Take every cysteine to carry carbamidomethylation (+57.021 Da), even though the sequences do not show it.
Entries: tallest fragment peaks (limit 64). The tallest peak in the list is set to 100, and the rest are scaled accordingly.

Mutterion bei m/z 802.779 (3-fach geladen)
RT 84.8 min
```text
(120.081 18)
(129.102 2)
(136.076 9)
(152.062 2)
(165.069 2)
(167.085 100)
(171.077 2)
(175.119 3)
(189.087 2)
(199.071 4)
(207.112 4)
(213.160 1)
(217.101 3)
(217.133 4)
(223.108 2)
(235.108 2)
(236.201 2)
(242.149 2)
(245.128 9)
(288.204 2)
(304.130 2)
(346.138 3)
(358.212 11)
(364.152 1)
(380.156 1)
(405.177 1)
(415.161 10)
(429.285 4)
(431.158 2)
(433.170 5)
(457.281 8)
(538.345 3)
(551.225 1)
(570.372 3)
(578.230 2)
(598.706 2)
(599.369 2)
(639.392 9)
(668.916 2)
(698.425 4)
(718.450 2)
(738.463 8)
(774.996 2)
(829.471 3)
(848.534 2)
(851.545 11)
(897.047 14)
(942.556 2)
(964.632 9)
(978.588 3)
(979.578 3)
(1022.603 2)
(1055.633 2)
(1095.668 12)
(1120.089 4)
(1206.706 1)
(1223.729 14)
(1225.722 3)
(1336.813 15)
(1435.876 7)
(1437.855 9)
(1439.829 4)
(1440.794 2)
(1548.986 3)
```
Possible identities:
#1 ESFSYPFLVLQMLLVTHILR (99%)
Matched intensity: 54% | Backbone bonds with an ion: 16 of 19 | Organism: Homo sapiens | Order not shown by the fragments: E1-F3, H17-I18
Identified fragments:
175.119  y1
288.204  y2
538.345  y4
639.392  y5
738.463  y6
851.545  y7
964.632  y8
1095.668  y9
1223.729  y10
1336.813  y11
668.916  y11²⁺
1435.876  y12
718.450  y12²⁺
1548.986  y13
774.996  y13²⁺
848.534  y14²⁺
897.047  y15²⁺
978.588  y16²⁺
364.152  b3
1206.706  y10-NH3
199.071  b2-H2O
346.138  b3-H2O
433.170  b4-H2O
189.087  a2
207.112  SF-CO internal
213.160  LV internal
217.133  PF-CO internal
235.108  SF internal
242.149  LQ internal
245.128  PF internal
358.212  PFL internal
457.281  PFLV internal
698.425  PFLVLQ internal
120.081  imm. F
136.076  imm. Y

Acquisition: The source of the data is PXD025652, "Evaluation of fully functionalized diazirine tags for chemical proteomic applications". Species sampled: Homo sapiens. Digestion was done with trypsin. Tandem mass spectra were obtained on Orbitrap Fusion Lumos by means of HCD fragmentation.